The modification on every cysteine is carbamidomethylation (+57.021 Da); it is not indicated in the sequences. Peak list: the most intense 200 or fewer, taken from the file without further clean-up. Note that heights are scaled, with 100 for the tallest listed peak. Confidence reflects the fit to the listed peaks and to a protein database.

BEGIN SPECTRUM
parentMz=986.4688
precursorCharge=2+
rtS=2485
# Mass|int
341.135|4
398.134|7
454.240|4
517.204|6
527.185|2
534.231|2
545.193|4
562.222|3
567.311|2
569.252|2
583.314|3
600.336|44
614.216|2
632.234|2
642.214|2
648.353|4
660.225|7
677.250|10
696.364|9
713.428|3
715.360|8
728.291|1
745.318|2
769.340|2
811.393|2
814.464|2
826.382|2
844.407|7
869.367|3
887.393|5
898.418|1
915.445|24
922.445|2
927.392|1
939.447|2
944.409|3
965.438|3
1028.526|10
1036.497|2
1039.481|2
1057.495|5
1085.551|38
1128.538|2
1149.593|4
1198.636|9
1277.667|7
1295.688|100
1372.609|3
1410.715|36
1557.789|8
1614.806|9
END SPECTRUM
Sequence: AGDNGFDPLGLAEDPENLK
Chance of being right: 0.99
Chemical formula: C85H130N22O32
Calculated mass: 1970.9222 Da
Mass error: +0.5 ppm
Intensity explained: 85%
Neutral mass: 1970.923 Da
Peptide ends: one end was not made by the enzyme
Order taken from the database: A1-G2, D3-N4, P15-K19
Assigned peaks:
m/z 600.34: y5
m/z 715.36: y6
m/z 844.41: y7
m/z 915.45: y8
m/z 1028.53: y9
m/z 1085.55: y10
m/z 1198.64: y11
m/z 1295.69: y12
m/z 648.35: y12 2+
m/z 1410.72: y13
m/z 1557.79: y14
m/z 1614.81: y15
m/z 922.45: y17 2+
m/z 562.22: b6
m/z 677.25: b7
m/z 887.39: b9
m/z 944.41: b10
m/z 1057.50: b11
m/z 1128.54: b12
m/z 1372.61: b14
m/z 583.31: y5-NH3
m/z 898.42: y8-NH3
m/z 1277.67: y12-H2O
m/z 398.13: b5-NH3
m/z 545.19: b6-NH3
m/z 660.23: b7-NH3
m/z 927.39: b10-NH3
m/z 1039.48: b11-H2O
m/z 534.23: a6

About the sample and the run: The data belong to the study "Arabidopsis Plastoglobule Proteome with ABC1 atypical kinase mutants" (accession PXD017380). The sample derives from Arabidopsis thaliana. Conditions of this sample: strain: Col-0; time: 2.5 weeks growth; medium: soil, 16 hour photoperiod. The sample was digested using trypsin. MS used: Q Exactive.